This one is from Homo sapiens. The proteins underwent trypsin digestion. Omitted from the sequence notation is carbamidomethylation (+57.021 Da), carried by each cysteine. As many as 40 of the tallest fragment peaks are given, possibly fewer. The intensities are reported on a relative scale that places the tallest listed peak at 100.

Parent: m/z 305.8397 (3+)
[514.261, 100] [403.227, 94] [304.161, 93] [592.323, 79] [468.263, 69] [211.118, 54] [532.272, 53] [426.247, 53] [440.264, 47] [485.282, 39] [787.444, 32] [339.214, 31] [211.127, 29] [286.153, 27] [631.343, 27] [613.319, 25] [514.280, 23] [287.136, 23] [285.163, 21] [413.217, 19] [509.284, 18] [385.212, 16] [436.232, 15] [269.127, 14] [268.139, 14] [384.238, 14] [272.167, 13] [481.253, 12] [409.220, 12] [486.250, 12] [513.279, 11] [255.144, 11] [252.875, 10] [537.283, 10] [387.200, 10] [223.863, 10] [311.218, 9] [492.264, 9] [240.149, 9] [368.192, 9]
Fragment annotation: 514.261 [y4-18], 403.227 [y3], 211.118 [y5^3], 532.272 [y4], 485.282 [a4], 787.444 [y6], 631.343 [y5], 613.319 [y5-18], 285.163 [b2], 385.212 [y6-18^2], 268.139 [b2-17], 384.238 [b3], 513.279 [b4]
Assignment: QRVEQQK (70%); QRDIDLR (10%)
More than one peptide fits the precursor and some of the fragments.